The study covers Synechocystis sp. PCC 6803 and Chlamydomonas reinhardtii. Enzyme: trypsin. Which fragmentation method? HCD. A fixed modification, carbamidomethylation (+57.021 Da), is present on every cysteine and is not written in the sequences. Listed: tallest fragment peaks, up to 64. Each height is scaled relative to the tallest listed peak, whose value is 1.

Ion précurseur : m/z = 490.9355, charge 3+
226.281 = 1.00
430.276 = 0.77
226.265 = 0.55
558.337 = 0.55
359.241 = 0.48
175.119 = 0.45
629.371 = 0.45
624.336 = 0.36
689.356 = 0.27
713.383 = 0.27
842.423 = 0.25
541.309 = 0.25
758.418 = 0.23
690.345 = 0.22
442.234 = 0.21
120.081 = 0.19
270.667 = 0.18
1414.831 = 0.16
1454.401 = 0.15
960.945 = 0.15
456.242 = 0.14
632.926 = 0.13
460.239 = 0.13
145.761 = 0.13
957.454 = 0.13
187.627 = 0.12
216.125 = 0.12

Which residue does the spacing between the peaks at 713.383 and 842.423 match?
The difference is 129.040, which corresponds to glutamate (E), residue mass 129.043.

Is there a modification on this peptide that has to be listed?
None.

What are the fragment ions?
y(1)+ +R: 175.119
y(3)+ +AL: 359.241
y(4)+ +A: 430.276
y(5)+ +Q: 558.337
y(6)+ +A: 629.371
y(7)+ +E: 758.418
b(5)+: 442.234
b(8)+ +LSA: 713.383
b(9)+ +E: 842.423
y(5)-NH3+: 541.309
b(7)-H2O+: 624.336
int. PSSAL: 456.242

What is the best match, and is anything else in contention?
VPSSALSAEAQAALR
Estimated probability: 99%
Alternative assignments: none

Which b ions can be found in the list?
b5, b8 and b9.

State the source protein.
Polyprotein of EF-Ts, chloroplastic (PETs, A8J637, Chlamydomonas reinhardtii), residues 264 to 278; the same sequence is also encoded elsewhere (other genes: 2).

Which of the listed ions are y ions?
y1, y3, y4, y5, y6 and y7.